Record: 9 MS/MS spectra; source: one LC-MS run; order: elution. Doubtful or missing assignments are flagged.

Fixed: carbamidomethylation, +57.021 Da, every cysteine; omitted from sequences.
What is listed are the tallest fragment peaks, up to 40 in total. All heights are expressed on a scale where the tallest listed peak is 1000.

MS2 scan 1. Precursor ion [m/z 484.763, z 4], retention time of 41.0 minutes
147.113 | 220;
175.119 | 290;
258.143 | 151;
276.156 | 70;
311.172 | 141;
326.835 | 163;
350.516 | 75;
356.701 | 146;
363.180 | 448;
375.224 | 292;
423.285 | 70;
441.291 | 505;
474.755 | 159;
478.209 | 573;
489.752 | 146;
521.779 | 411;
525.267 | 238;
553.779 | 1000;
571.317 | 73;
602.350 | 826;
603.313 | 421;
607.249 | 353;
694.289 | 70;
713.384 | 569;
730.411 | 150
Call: RHTKPNPM(+15.99)AGVQGGIVEK selected as M+1
Confidence in the match: strong
Alternative assignments: none found
Chemical formula: C82H139N27O25S; Share of listed intensity explained: 59%; Taxon: Pseudomonas putida; Order taken from the database: R1-M8, G13-I15
Assignments: {"y1": 147.113, "y2-H2O": 258.143, "y2": 276.156, "b8^3+": 326.835, "b9^3+": 350.516, "y7-H2O^2+": 356.701, "y3": 375.224, "b8^2+": 489.752, "b9^2+": 525.267, "b10^2+": 553.779, "y6": 602.350, "b11^2+": 603.313, "y7-NH3": 713.384, "y7": 730.411}

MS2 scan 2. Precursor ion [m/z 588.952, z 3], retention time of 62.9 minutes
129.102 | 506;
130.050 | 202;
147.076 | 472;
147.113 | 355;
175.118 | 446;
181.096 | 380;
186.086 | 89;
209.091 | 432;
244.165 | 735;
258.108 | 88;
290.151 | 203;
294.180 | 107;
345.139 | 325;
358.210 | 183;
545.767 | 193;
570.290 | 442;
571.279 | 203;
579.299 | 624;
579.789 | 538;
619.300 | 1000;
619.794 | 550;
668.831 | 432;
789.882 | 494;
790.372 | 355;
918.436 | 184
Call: ANGGQVFAAQDSATRDR selected as M+1
Confidence in the match: strong
Alternative assignments: none found
Chemical formula: C71H114N26O27; Share of listed intensity explained: 30%; Taxon: Pseudomonas putida; Order taken from the database: A1-N2, G3-Q5, A8-D16
Assignments: {"y1": 175.118, "b2": 186.086, "FAA internal": 290.151, "y10^2+": 545.767, "y11^2+": 619.300, "y12^2+": 668.831, "y15^2+": 789.882}

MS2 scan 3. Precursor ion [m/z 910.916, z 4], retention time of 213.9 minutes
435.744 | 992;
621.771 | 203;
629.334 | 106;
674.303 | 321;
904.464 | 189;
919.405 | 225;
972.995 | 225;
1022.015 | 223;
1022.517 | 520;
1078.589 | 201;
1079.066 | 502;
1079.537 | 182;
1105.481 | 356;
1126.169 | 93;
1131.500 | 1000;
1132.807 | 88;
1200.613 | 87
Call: FVGTCTIGTDHLDLDYFAEAGIHWSSAPGCNAR selected as M+2
Confidence in the match: weak
Alternative assignments: none found
Assignments: {"y11^2+": 621.771, "y6": 674.303, "y9": 919.405, "y10": 1105.481, "y31^3+": 1131.500}

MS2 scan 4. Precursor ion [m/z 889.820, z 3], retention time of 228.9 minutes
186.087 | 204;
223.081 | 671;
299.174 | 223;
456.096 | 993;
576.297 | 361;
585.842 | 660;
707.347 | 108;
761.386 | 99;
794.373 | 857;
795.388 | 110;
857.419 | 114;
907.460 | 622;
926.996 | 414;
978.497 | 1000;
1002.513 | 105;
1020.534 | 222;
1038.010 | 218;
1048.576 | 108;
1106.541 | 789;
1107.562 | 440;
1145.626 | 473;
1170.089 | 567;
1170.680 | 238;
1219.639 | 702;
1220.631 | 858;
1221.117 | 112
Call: VIKPGPVQMAGPTAVLQALSMSGGLDK selected as M+2
Confidence in the match: strong
Alternative assignments: none found
Chemical formula: C117H201N31O35S2; Share of listed intensity explained: 32%; Taxon: Pseudomonas putida; Order taken from the database: V1-V15, L16-Q17, S22-K27
Assignments: {"y6": 576.297, "y7": 707.347, "y8": 794.373, "y9": 907.460, "y10": 978.497, "y12": 1219.639}

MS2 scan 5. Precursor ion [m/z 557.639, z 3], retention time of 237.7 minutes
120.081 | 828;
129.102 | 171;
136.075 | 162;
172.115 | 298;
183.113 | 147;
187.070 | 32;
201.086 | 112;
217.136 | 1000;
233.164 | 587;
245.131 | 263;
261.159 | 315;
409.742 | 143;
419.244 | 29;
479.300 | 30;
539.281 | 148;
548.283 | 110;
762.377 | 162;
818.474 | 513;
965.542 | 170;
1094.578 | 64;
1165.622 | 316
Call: MLFIAEFPELFGKK selected as M+1
Confidence in the match: strong
Alternative assignments: none found
Chemical formula: C82H124N16O19S; Share of listed intensity explained: 83%; Taxon: Pseudomonas putida; Order taken from the database: M1-L2, F3-I4, P8-L10, F11-K14
Assignments: {"Imm-F": 120.081, "y1-H2O": 129.102, "AE internal": 201.086, "a2": 217.136, "LF-CO internal": 233.164, "b2": 245.131, "LF internal": 261.159, "y7^2+": 409.742, "y4": 479.300, "y9-NH3^2+": 539.281, "y7": 818.474, "y8": 965.542, "y9": 1094.578, "y10": 1165.622}

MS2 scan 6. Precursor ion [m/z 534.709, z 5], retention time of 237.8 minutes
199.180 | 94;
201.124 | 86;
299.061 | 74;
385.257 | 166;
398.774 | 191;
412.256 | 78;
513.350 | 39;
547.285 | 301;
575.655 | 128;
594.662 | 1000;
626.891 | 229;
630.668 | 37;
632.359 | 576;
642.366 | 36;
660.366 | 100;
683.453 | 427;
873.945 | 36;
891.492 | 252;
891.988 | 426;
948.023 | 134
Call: SGALFALILGDDELAKQEIGLKPLR selected as M+2
Confidence in the match: strong
Alternative assignments: none found
Chemical formula: C121H203N31O36; Share of listed intensity explained: 91%; Taxon: Pseudomonas putida; Order taken from the database: S1-A6, D11-L14, A15-E18, G20-L21, P23-R25
Assignments: {"y3": 385.257, "y7^2+": 398.774, "y4": 513.350, "b6": 547.285, "y15^3+": 575.655, "y16^3+": 594.662, "y11^2+": 626.891, "y17^3+": 632.359, "b7-H2O": 642.366, "b7": 660.366, "y6": 683.453, "y16^2+": 891.492, "y16^2+ iso1": 891.988, "y17^2+": 948.023}

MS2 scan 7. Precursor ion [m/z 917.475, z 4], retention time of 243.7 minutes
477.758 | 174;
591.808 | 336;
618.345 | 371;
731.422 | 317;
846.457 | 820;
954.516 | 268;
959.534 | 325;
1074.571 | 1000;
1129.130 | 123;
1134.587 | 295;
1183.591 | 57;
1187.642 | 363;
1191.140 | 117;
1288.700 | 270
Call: AGFNATTTLNLNDFGIKGPGATSQTLDLDISVEGVK selected as M+2
Confidence in the match: weak
Alternative assignments: none found
Assignments: {"y6": 618.345, "y7": 731.422, "y8": 846.457, "y9": 959.534, "y10": 1074.571, "y11": 1187.642, "y12": 1288.700}

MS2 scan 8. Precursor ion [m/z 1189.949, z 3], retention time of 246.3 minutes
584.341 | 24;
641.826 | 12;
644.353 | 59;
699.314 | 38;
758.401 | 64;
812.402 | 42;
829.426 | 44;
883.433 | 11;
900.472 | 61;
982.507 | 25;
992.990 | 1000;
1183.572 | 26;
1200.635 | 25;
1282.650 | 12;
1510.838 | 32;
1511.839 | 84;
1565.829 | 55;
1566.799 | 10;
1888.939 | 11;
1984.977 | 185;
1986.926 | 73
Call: IQTLQPQDCVVLAVPPQQFENM(+15.99)LAANPVLCR selected as M+2
Confidence in the match: moderate
Alternative assignments: IQTLQPQDCVVLAVPPQQFEN(+0.98)M(+15.99)LAANPVLCR selected as M+1 (very weak)
Either deamidation, or the instrument picked a heavier isotope.
Taxon: Pseudomonas putida
Assignments (top candidate): {"b5": 584.341, "y5": 644.353, "PQDCVV internal": 699.314, "y6": 758.401, "y7-NH3": 812.402, "y7": 829.426, "y8-NH3": 883.433, "y8": 900.472, "b10": 1183.572, "b11": 1282.650, "b14": 1565.829}

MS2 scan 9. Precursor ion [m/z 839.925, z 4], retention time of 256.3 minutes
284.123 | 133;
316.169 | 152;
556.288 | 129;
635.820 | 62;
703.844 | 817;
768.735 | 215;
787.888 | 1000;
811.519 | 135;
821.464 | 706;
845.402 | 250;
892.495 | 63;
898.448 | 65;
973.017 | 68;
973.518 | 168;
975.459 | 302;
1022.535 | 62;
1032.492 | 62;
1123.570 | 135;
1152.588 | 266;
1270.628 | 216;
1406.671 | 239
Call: MLALAGTPLGM(+15.99)NFAFLDPAPDACAAPLGEHLR selected as M+3
Confidence in the match: weak
Alternative assignments: none found
Assignments: {"DPA internal": 284.123, "b3": 316.169, "y13^2+": 703.844, "y15^2+": 787.888, "y7": 821.464, "y16^2+": 845.402, "y8": 892.495, "y10": 1123.570, "y13": 1406.671}

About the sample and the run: The biological material was derived from Pseudomonas putida KT2440. The sample: strain: PaW85 (KT2440 isogenic); material: whole cells; genotype: truA deletion; medium: M9 glucose + casamino acids; time: mid-log phase. The peptides result from digestion with trypsin. MS/MS acquired on LTQ Orbitrap XL.